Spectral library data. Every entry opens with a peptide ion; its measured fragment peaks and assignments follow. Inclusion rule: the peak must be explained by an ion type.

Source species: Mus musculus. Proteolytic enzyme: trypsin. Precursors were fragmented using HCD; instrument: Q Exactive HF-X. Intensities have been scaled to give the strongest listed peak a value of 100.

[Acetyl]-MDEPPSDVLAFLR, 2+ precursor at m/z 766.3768
(120.081 5) "imm. F"
(146.064 10) "a1"
(174.059 28) "b1"
(175.119 9) "y1"
(217.082 5) "int DE-CO"
(245.077 33) "int DE"
(288.203 5) "y2"
(289.086 26) "b2"
(300.120 3) "int PSD"
(342.130 3) "int DEP"
(390.133 2) "a3"
(397.172 8) "int PPSD"
(399.186 2) "int PSDV"
(400.119 1) "b3-H2O"
(418.128 5) "b3"
(435.272 6) "y3"
(496.240 3) "int PPSDV"
(506.310 9) "y4"
(509.290 18) "y9^2"
(557.817 100) "y10^2"
(609.325 2) "int PPSDVL"
(619.393 9) "y5"
(718.461 10) "y6"
(833.490 5) "y7"
(920.521 9) "y8"
(1017.574 35) "y9"
(1096.626 1) "y10-H2O"
(1097.608 2) "y10-NH3"
(1114.626 43) "y10"
(1243.661 1) "y11"
Estimated probability: 99%